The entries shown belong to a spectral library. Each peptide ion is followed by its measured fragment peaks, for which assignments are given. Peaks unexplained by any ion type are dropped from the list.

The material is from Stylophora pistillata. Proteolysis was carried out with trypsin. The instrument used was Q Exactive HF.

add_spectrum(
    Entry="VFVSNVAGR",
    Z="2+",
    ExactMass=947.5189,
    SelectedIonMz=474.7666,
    peak_list=[(120.081,66,"imm. F"),(158.092,8,"y1-17"),(159.112,3,"internal-VS-28"),(169.097,3,"internal-VS-18"),(175.118,24,"y1"),(187.107,3,"internal-VS"),(219.148,85,"a2"),(232.140,3,"y2"),(247.143,56,"b2"),(301.149,7,"internal-VSN"),(303.177,11,"y3"),(346.211,3,"b3"),(402.244,4,"y4"),(516.287,13,"y5"),(603.319,86,"y6"),(702.387,100,"y7"),(849.457,31,"y8")]
)
Match confidence: 0.99

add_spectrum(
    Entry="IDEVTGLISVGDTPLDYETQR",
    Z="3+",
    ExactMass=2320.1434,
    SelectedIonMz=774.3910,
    peak_list=[(159.113,9,"internal-SV-28"),(175.119,9,"y1"),(187.108,7,"internal-SV"),(201.123,23,"a2"),(229.118,40,"b2"),(245.077,8,"internal-DE"),(272.161,18,"internal-TGL"),(274.103,5,"internal-GDT"),(303.178,5,"y2"),(326.171,8,"internal-PLD"),(344.146,7,"internal-DEV"),(358.161,24,"b3"),(385.243,5,"internal-TGLI"),(404.224,7,"y3"),(429.235,5,"a4"),(457.229,5,"b4"),(511.251,47,"y8^2"),(533.266,18,"y4"),(597.288,5,"b6-18"),(615.296,17,"b6"),(696.331,44,"y5"),(700.382,7,"a7"),(728.380,22,"b7"),(811.358,53,"y6"),(924.442,34,"y7"),(1021.492,100,"y8"),(1122.538,10,"y9"),(1237.565,10,"y10"),(1294.585,30,"y11"),(1462.663,8,"y13-18")]
)
Match confidence: 0.99

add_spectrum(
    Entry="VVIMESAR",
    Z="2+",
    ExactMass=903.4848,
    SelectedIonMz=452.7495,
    peak_list=[(158.092,5,"y1-17"),(171.149,67,"a2"),(175.119,19,"y1"),(185.164,6,"internal-VI-28"),(199.144,36,"b2"),(213.160,2,"internal-VI"),(217.136,12,"internal-IM-28"),(229.129,2,"y2-17"),(245.132,5,"internal-IM"),(261.090,2,"internal-ME"),(297.138,2,"y5^2"),(312.228,2,"b3"),(316.161,2,"y3-17"),(333.187,13,"y3"),(444.219,2,"y4-18"),(445.204,2,"y4-17"),(462.230,24,"y4"),(593.271,56,"y5"),(706.354,100,"y6"),(805.425,13,"y7")]
)
Match confidence: 0.99

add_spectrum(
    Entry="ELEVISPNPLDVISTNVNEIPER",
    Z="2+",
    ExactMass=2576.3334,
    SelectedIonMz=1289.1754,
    peak_list=[(102.055,2,"a1"),(175.118,11,"y1"),(183.112,3,"internal-IS-18"),(185.092,2,"internal-SP"),(185.164,2,"internal-VI-28"),(201.123,6,"internal-IS"),(212.102,14,"internal-PN"),(213.159,2,"internal-VI"),(215.139,8,"a2"),(225.123,16,"b2-18"),(229.118,13,"internal-EV"),(243.133,18,"b2"),(299.134,3,"internal-SPN"),(300.191,3,"internal-VIS"),(324.191,3,"internal-LEV-18"),(326.170,10,"internal-PLD"),(342.202,17,"internal-LEV"),(354.165,21,"b3-18"),(372.176,61,"b3"),(384.186,3,"y3-17"),(397.243,2,"internal-VISP"),(401.213,100,"y3"),(422.236,2,"internal-PNPL"),(425.237,19,"internal-PLDV"),(429.232,2,"internal-EVIS"),(443.248,15,"a4"),(453.233,21,"b4-18"),(455.284,3,"internal-LEVI"),(471.244,42,"b4"),(514.297,23,"y4"),(537.266,17,"internal-PNPLD"),(538.320,4,"internal-PLDVI"),(556.332,7,"a5"),(584.327,14,"b5"),(636.333,7,"y11^2"),(643.340,2,"y5"),(653.349,9,"b6-18"),(671.358,8,"b6"),(757.384,18,"y6"),(848.440,3,"y15^2"),(856.447,7,"y7"),(953.994,3,"y17^2"),(970.492,16,"y8"),(997.508,3,"y18^2"),(1071.543,15,"y9"),(1158.573,60,"y10"),(1271.656,39,"y11"),(1370.725,25,"y12"),(1485.747,22,"y13"),(1598.849,2,"y14"),(1695.886,42,"y15"),(1906.984,52,"y17"),(1994.017,28,"y18"),(2107.109,7,"y19")]
)
Match confidence: 0.99

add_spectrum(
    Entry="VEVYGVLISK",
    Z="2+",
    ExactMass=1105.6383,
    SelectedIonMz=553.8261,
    peak_list=[(129.102,16,"y1-18"),(136.076,40,"imm. Y"),(147.113,10,"y1"),(201.123,88,"a2"),(229.118,100,"b2"),(234.145,18,"y2"),(320.160,19,"internal-VYG"),(347.227,11,"y3"),(616.403,36,"y6"),(779.465,43,"y7"),(878.533,20,"y8")]
)
Match confidence: 0.99